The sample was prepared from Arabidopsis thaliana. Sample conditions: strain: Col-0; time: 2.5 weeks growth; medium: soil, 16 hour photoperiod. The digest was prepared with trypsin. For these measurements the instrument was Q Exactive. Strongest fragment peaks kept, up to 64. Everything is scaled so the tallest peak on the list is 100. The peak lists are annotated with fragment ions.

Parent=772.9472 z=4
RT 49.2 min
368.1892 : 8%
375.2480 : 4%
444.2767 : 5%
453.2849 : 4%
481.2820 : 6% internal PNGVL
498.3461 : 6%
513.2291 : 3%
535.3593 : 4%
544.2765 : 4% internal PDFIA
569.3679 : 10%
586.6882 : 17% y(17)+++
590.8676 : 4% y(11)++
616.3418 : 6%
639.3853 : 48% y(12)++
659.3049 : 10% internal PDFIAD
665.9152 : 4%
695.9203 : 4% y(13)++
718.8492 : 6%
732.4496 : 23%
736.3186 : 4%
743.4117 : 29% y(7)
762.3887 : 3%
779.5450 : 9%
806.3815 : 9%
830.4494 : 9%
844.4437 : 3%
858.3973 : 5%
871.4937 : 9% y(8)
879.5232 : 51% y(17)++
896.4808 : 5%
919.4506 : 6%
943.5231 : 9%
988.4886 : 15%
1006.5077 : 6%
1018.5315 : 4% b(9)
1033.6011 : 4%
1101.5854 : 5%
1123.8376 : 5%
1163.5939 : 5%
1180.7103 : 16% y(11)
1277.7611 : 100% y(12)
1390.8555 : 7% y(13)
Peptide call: IVPDFIADFISIPNGVLPPVLKPGVDISR [high]
Mods: none; Chemical formula: C146H234N34O39; Mass error: +7.3 ppm; Cleavages seen: 7 of 28; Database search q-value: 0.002; Neutral mass: 3087.760 Da